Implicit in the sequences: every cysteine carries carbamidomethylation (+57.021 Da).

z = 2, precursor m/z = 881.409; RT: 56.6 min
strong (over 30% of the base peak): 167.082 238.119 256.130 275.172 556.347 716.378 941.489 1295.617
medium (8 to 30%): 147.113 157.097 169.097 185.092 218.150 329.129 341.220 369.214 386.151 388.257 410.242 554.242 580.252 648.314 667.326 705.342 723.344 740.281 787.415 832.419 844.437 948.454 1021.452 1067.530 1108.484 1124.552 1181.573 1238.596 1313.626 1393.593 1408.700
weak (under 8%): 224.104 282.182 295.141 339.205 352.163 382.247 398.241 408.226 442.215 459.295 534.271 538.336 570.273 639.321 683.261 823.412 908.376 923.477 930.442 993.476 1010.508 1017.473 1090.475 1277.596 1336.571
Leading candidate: PSALGGGGGS[Phospho]PGACPALGAK
Confidence: 99%
Competing matches: nothing close
Modifications: phosphorylation on S10
Calculated mass: 1760.7917 Da
Explained intensity: 86%
Backbone bonds with an ion: 15 of 19
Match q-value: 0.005
Taxon: Mus musculus
Termini: one end was not made by the enzyme
Order not shown by the fragments: P1-S2
What each peak is: 147.113 y1 +K | 218.150 y2 +A | 275.172 y3 +G | 388.257 y4 +L | 459.295 y5 +A | 556.347 y6 +P | 716.378 y7 +C | 787.415 y8 +A | 844.437 y9 +G | 941.489 y10 +P | 1108.484 y11 +S[Phospho] | 1336.571 y15 | 1393.593 y16 +G | 185.092 b2 +PS | 256.130 b3 +A | 369.214 b4 +L | 1010.508 y11-H3PO4 | 1090.475 y11-H2O | 1067.530 y12-H3PO4 | 534.271 y12-H3PO4(2+) | 1124.552 y13-H3PO4 | 1181.573 y14-H3PO4 | 1238.596 y15-H3PO4 | 1295.617 y16-H3PO4 | 648.314 y16-H3PO4(2+) | 1408.700 y17-H3PO4 | 167.082 b2-H2O | 238.119 b3-H2O | 408.226 b5-H2O | 723.344 b10-H3PO4 | 948.454 b13-H3PO4 | 157.097 a2 | 341.220 a4 | 832.419 prec-H3PO4(2+) | 169.097 int PA | 282.182 int PAL | 329.129 int ACP | 339.205 int PALG | 386.151 int PGAC | 410.242 int PALGA | 442.215 int CPAL | 554.242 int PGACPA

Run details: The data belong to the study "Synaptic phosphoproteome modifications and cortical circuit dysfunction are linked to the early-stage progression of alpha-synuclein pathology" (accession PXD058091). Taxonomy: Mus musculus. Sample conditions: strain: C57; material: sensorimotor cortex homogenate; treatment: alpha-synuclein preformed fibrils; time: 3 months post-injection; extract: phosphopeptide enrichment (PolyMAC). Enzymatic digestion was performed using trypsin. Fragmentation: HCD; instrument: Orbitrap Fusion Lumos.